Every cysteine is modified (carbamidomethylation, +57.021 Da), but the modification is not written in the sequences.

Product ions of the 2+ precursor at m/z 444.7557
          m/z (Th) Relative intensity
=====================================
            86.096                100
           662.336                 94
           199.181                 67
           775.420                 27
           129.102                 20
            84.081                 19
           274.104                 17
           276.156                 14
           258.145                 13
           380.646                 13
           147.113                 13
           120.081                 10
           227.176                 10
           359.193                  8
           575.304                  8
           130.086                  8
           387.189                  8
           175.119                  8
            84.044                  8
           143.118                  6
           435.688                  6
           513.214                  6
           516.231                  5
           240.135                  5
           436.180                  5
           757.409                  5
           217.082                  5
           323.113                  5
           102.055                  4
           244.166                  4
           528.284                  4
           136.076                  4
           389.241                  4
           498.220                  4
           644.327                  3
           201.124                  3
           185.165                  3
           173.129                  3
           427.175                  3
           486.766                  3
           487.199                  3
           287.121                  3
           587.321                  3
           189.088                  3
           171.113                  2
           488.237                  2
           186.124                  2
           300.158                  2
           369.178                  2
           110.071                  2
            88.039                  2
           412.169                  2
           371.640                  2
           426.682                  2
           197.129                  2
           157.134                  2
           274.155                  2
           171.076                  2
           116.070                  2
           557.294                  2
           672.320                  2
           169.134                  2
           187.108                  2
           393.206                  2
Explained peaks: 147.11 is y1 +K, 276.16 is y2 +E, 389.24 is y3 +L, 575.30 is y5 +EG, 662.34 is y6 +S, 775.42 is y7 +L, 227.18 is b2 +LL, 129.10 is y1-H2O, 130.09 is y1-NH3, 258.15 is y2-H2O, 557.29 is y5-H2O, 644.33 is y6-H2O, 757.41 is y7-H2O, 199.18 is a2, 143.12 is int(GL-CO), 171.11 is int(GL), 173.13 is int(LS-CO), 189.09 is int(SE-CO), 201.12 is int(LS), 217.08 is int(SE), 274.10 is int(SEG), 300.16 is int(EGL), 387.19 is int(LSEG), 84.04 is imm. E-H2O, 84.08 is imm. K-NH3, 86.10 is imm. L/I, 102.06 is imm. E
Peptide call: LLSEGLEK
Chance of being right: 0.99
Other candidates: n/a
Theoretical neutral mass: 887.4964 Da; Cleavages seen: 6 of 7; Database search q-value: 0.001; Precursor neutral mass: 887.497 Da; Residues the ladder does not order: E4-G5

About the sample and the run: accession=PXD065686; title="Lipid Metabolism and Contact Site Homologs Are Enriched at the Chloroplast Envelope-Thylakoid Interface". organism=Lathyrus oleraceus. Conditions of this sample: material: chloroplast membrane fraction; extract: sucrose gradient membrane fraction, in-gel tryptic digest. Digestion protease: trypsin. Data acquired on Orbitrap Eclipse.